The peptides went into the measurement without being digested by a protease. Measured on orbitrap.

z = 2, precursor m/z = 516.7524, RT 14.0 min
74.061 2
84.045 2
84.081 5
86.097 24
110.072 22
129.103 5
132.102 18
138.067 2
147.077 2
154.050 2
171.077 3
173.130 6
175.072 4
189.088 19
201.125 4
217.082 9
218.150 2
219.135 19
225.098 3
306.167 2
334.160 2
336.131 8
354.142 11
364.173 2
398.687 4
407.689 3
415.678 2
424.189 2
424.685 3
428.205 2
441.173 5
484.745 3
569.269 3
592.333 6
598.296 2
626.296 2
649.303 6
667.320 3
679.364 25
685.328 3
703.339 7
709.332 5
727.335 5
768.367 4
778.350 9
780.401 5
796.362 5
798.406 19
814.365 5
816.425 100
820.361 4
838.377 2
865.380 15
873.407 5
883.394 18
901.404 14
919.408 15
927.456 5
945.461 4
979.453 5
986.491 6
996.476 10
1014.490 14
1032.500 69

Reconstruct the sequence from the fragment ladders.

A precursor at m/z 516.7524 with charge 2+ means a neutral mass of 1031.490 Da.

Here is the y series, read from the C-terminus and starting from water plus a proton (19.018):
y1 132.102: +113.084 = L/I
y2 219.135: +87.033 = S
y3 306.167: +87.032 = S
y(n) 592.333: +286.166 = a gap of unknown composition
y(n) 679.364: +87.031 = S
y(n) 816.425: +137.061 = H
y(n) 945.461: +129.036 = E
Gap between the last y ion and the whole peptide (MH+): 87.04 = S

In the b series, reading runs from the N-terminus and begins at a proton (1.007):
b2 217.082: +216.075 = a gap that fits C + L/I, or D + T, or E + S (order open)
b3 354.142: +137.060 = H
b4 441.173: +87.031 = S
b5 569.269: +128.096 = K
b6 626.296: +57.027 = G
b7 727.335: +101.039 = T
b8 814.365: +87.030 = S
b9 901.404: +87.039 = S
Last b ion to whole peptide (MH+, less water): 113.08 = L/I

The spectrum is assigned to SEHSKGTSSI, calculated mass 1031.488 Da. The mass differences alone cannot distinguish L from I.

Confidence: near certain, 99%
Fragment matches: 74.061 -> imm. T | 84.045 -> imm. E-H2O | 84.081 -> imm. K-NH3 | 86.097 -> imm. L/I | 110.072 -> imm. H | 132.102 -> y1 | 147.077 -> int. SS-CO | 175.072 -> int. SS | 189.088 -> a2 | 201.125 -> y2-H2O | 217.082 -> b2 | 219.135 -> y2 | 225.098 -> int. HS | 306.167 -> y3 | 336.131 -> b3-H2O | 354.142 -> b3 | 364.173 -> b7 2+ | 398.687 -> b8-H2O 2+ | 407.689 -> b8 2+ | 441.173 -> b4 | 569.269 -> b5 | 592.333 -> y6 | 598.296 -> a6 | 626.296 -> b6 | 679.364 -> y7 | 709.332 -> b7-H2O | 727.335 -> b7 | 796.362 -> b8-H2O | 798.406 -> y8-H2O | 814.365 -> b8 | 816.425 -> y8 | 873.407 -> a9 | 883.394 -> b9-H2O | 901.404 -> b9 | 927.456 -> y9-H2O | 945.461 -> y9 | 1032.500 -> precursor